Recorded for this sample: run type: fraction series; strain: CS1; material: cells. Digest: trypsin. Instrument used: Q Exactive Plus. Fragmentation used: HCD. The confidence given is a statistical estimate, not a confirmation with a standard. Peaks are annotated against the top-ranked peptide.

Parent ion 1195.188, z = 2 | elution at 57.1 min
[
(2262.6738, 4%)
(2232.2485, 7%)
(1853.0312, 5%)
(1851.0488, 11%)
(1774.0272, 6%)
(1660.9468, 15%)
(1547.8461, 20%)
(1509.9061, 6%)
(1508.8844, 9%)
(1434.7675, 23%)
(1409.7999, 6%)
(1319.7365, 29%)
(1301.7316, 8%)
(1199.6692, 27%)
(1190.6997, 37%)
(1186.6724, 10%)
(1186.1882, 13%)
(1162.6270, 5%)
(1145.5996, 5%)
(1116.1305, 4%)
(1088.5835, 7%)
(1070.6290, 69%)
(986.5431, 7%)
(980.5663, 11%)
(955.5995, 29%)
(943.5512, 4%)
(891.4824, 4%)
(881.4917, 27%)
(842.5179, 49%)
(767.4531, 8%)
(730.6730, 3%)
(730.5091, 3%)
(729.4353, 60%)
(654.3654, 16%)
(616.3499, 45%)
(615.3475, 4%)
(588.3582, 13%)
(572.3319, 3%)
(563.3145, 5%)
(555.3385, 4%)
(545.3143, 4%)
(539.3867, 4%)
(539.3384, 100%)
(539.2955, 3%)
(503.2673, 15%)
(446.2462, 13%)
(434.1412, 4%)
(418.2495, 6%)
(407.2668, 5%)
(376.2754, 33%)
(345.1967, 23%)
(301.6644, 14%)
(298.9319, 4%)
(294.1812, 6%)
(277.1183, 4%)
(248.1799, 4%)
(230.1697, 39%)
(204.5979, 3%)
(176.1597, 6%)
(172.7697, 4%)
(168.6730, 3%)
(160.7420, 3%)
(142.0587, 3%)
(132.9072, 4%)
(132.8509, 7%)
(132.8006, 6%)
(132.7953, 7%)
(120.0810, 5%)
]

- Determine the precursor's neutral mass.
  That works out to 2388.361 Da: (m/z − 1.00728) × 2.

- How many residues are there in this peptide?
  17 residues in total.

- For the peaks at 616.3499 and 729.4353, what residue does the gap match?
  Between the peaks lies a gap of 113.0854, matching leucine or isoleucine (L/I), for which the residue mass is 113.0841.

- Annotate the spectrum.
  376.28  y1+
539.34  y2+
654.37  y3+
767.45  y4+
881.49  y5+
980.57  y6+
1190.70  y8+
1319.74  y9+
1434.77  y10+
1547.85  y11+
1660.95  y12+
1774.03  y13+
345.20  b1+
446.25  b2+
503.27  b3+
616.35  b4+
729.44  b5+
842.52  b6+
955.60  b7+
1070.63  b8+
1199.67  b9+
1409.80  b11+
1508.88  b12+
1851.05  b15+
1301.73  y9-H2O+
418.25  a2+
588.36  a4+
1186.19  p-H2O++
1186.67  p-NH3++
230.17  intact tag

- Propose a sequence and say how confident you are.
  [TMT6plex]-DTGLLLLDEPLVNLDYK[TMT6plex]
Match confidence: 99%

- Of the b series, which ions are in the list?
  b1, b2, b3, b4, b5, b6, b7, b8, b9, b11, b12 and b15.